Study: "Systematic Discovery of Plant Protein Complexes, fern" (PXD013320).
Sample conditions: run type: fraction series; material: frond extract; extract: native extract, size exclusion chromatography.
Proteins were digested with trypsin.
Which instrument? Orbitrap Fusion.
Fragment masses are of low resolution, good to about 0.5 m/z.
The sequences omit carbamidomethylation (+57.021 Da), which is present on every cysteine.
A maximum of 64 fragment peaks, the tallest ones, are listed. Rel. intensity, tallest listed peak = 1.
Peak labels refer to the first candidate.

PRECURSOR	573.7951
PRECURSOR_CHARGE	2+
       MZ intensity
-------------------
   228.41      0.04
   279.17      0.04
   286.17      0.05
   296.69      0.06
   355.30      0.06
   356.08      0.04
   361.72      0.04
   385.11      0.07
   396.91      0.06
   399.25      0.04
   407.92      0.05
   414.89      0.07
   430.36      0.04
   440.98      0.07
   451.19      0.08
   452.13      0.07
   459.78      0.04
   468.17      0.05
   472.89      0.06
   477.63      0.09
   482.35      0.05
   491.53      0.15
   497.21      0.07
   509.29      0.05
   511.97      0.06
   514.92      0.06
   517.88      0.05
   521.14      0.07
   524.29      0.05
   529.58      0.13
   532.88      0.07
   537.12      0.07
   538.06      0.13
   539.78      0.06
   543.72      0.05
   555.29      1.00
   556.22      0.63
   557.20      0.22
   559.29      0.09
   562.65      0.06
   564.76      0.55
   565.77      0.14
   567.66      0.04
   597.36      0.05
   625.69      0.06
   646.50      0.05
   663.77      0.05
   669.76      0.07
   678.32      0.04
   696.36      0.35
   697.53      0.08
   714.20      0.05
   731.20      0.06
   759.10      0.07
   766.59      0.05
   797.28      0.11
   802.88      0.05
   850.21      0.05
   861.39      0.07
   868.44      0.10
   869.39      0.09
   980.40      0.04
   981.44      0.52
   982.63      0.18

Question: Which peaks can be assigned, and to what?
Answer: y2 at 279.17; b5 at 597.36; b6 at 696.36; b7 at 797.28; b8 at 868.44; b9 at 981.44; parent-H2O++ at 564.76; b6 M+1 at 697.53; b9 M+1 at 982.63

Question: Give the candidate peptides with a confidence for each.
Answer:
  SFFSQVTAIF | near certain

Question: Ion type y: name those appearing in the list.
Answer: y2.

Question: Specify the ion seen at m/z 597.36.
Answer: m/z 597.36: b5, the first 5 residues (SFFSQ), charge 1+.